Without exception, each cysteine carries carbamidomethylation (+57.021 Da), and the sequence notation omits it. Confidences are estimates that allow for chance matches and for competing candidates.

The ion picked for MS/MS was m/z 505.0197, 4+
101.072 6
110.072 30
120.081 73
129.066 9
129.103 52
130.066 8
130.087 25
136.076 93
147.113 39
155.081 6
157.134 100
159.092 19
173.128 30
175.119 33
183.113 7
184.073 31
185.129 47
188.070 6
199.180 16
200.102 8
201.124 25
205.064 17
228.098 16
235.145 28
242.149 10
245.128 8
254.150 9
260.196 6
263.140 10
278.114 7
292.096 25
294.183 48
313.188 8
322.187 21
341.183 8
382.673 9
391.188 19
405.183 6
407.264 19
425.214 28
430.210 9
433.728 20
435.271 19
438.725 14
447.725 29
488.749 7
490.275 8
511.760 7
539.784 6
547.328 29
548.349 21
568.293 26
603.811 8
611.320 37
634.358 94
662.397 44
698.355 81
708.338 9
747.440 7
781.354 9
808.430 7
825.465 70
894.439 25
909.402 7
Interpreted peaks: 147.113 is y1 +K; 294.183 is y2 +F; 407.264 is y3 +L; 611.320 is y5 +GM[Oxidation]; 698.355 is y6 +S; 781.354 is b8; 391.188 is b8^2+; 894.439 is b9 +I; 447.725 is b9^2+; 539.784 is b11^2+ +LA; 568.293 is b12^2+ +G; 603.811 is b13^2+ +A; 129.103 is y1-18; 130.087 is y1-17; 634.358 is y6-64; 747.440 is y7-64; 382.673 is b8-17^2+; 438.725 is b9-18^2+; 200.102 is internal AGA; 242.149 is internal LAG; 292.096 is internal SGM[Oxidation]; 313.188 is internal LAGA; 110.072 is immonium H; 120.081 is immonium F
Assignment: GKHDAANSILAGALSGM[Oxidation]LFK
P(correct): 0.99
Not ruled out: -
Modifications: oxidation on M17; Formula: C88H145N25O27S; Precursor mass error: +1.7 ppm; Intensity explained: 45%; Bonds covered: 10 of 19; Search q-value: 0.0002; Organism: Neurospora crassa; Neutral mass: 2016.050 Da; Order not fixed by the main ion series: G1-S8, L10-A11, G16-M17

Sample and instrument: Sample: Neurospora crassa. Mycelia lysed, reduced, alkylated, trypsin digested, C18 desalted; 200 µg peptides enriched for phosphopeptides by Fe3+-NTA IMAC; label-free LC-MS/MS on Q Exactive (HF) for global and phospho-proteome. Digestion was done with trypsin.